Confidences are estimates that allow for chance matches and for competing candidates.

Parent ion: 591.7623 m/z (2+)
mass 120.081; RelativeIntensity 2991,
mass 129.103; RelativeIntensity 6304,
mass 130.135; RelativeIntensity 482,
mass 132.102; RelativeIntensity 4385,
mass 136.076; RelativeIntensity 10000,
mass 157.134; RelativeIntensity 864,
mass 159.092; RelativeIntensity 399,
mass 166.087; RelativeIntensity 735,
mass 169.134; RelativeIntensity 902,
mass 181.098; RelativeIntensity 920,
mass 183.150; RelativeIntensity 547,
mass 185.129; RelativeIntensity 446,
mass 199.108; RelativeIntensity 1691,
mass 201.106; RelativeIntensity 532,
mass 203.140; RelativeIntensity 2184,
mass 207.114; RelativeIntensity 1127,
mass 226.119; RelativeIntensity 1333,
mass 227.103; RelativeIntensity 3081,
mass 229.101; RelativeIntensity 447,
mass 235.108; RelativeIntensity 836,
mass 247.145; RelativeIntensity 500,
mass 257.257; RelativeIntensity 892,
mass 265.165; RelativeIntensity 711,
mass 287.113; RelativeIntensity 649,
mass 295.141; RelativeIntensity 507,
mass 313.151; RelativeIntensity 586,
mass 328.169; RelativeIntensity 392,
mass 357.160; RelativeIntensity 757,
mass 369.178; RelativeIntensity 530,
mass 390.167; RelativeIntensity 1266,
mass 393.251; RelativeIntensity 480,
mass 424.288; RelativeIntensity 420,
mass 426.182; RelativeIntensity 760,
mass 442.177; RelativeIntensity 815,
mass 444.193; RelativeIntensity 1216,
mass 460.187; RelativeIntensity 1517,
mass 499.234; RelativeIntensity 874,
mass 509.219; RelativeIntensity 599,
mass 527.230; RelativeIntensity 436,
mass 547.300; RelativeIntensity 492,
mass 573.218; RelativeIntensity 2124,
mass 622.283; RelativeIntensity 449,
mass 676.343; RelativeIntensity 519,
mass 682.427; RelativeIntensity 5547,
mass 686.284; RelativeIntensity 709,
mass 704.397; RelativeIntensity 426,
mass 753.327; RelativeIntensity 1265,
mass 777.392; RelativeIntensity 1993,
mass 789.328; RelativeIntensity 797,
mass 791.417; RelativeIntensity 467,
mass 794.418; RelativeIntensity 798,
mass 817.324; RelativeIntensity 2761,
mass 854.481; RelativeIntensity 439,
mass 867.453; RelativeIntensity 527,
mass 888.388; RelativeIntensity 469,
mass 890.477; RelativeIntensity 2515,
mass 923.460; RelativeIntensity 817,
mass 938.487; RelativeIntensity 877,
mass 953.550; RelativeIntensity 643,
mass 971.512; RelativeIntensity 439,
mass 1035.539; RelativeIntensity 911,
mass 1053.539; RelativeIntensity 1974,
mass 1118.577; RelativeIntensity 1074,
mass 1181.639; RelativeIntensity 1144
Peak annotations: y1+ 132.102, imm Y 136.076, y2-H2O+ 185.129, a2+ 201.106, y2+ 203.140, b2+ 229.101, internal-PQS-H2O 295.141, internal-PQS 313.151, b3+ 357.160, internal-PEY 390.167, b4-H2O+ 426.182, b4+ 444.193, internal-PQSM[+15.9949] 460.187, b5-CH4SO+ 527.230, b5-H2O+ 573.218, internal-PQSM[+15.9949]PE 686.284, b7-CH4SO+ 753.327, a7+ 789.328, b7+ 817.324
Top hit: MPQSM[+15.9949]PEYAL
Conf.: 98%
Modified residues: oxidation on M5
Chemical formula: C51H79N11O17S2
Calculated mass: 1181.5097 Da
Mass error: +0.3 ppm
Intensity explained: 39%
Backbone bonds with an ion: 6 of 9
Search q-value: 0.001
Source protein: Lon protease homolog 2, peroxisomal (LONP2, Q86WA8)
Observed mass: 1181.510 Da

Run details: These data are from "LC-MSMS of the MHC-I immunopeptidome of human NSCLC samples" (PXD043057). The sample was sourced from Homo sapiens. Experimental condition: material: lung tumor tissue; clinical group: non-small cell lung carcinoma; extract: MHC class I immunoprecipitation (W6/32), eluted peptides. Undigested sample; no protease applied. Data acquired on orbitrap.